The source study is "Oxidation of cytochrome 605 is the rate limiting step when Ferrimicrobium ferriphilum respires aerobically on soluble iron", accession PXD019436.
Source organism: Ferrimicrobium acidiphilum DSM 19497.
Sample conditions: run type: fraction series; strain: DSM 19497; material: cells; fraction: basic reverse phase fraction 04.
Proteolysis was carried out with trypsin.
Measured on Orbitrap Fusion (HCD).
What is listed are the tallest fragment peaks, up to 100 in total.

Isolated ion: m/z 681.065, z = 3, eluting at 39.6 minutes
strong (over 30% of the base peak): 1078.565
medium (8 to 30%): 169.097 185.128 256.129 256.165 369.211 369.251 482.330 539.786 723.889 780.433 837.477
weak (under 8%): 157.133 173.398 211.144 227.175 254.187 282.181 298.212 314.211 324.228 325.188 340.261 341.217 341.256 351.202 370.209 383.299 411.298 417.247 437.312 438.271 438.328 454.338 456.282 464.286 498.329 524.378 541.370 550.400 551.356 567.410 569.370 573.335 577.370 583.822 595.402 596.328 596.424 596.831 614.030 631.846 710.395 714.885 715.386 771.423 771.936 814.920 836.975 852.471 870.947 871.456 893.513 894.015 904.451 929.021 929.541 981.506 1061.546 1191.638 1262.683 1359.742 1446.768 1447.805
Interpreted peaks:
  417.247 y3 +IER
  573.335 y5 +GV
  710.395 y6 +H
  852.471 y8 +AA
  981.506 y9 +Q[+0.9840]
  1078.565 y10 +P
  539.786 y10^2
  1191.638 y11 +I
  596.328 y11^2
  1262.683 y12 +A
  631.846 y12^2
  1359.742 y13 +P
  1446.768 y14 +S
  723.889 y14^2
  780.433 y15^2 +L
  836.975 y16^2 +L
  893.513 y17^2 +L
  929.021 y18^2 +A
  185.128 b2 +LA
  256.165 b3 +A
  369.251 b4 +L
  482.330 b5 +L
  1061.546 y10-NH3
  714.885 y14-H2O^2
  771.423 y15-H2O^2
  157.133 a2
  341.256 a4
  454.338 a5
  169.097 int. PA
  211.144 int. IP
  227.175 int. LL
  256.129 int. SPA
  282.181 int. PAI
  298.212 int. ALL
  340.261 int. LLL
  369.211 int. LSPA
  411.298 int. ALLL
  715.386 y14-H2O^2 isotope
  837.477 y16^2 isotope
  894.015 y17^2 isotope
Best match: LAALLLSPAIPQ[+0.9840]AAHGVIER
ID confidence: 98%
Chemical formula: C93H157N25O26; Explained intensity: 83%; Species: Ferrimicrobium acidiphilum